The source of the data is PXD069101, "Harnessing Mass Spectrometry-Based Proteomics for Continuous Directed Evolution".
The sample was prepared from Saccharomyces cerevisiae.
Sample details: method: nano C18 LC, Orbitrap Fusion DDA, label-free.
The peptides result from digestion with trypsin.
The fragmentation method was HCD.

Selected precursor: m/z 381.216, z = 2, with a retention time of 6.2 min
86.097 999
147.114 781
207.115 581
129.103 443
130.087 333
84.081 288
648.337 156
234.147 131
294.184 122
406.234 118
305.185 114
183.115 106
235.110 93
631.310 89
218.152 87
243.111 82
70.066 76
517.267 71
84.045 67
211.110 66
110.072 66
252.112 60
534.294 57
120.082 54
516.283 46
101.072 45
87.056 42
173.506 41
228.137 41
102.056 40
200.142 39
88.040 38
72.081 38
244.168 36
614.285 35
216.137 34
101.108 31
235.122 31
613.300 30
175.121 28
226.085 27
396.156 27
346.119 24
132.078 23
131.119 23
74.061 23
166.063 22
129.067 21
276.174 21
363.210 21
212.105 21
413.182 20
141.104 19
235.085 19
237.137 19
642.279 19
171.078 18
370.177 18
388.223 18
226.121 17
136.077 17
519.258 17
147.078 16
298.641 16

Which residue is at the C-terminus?
Lysine, i.e. K.

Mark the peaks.
y1 +K (147.114) | y2 +A (218.152) | y3 +S (305.185) | y4 +T (406.234) | y5 +Q (534.294) | y6 +N (648.337) | b2 +LN (228.137) | y1-H2O (129.103) | y1-NH3 (130.087) | y4-H2O (388.223) | y5-H2O (516.283) | y5-NH3 (517.267) | y6-NH3 (631.310) | b2-NH3 (211.110) | a2 (200.142) | internal NQ (243.111) | imm T (74.061) | imm Q-NH3 (84.045) | imm K-NH3 (84.081) | imm L/I (86.097) | imm N (87.056) | imm Q (101.072) | imm K (101.108)

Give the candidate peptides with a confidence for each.
LNQTSAK (prob. 0.99)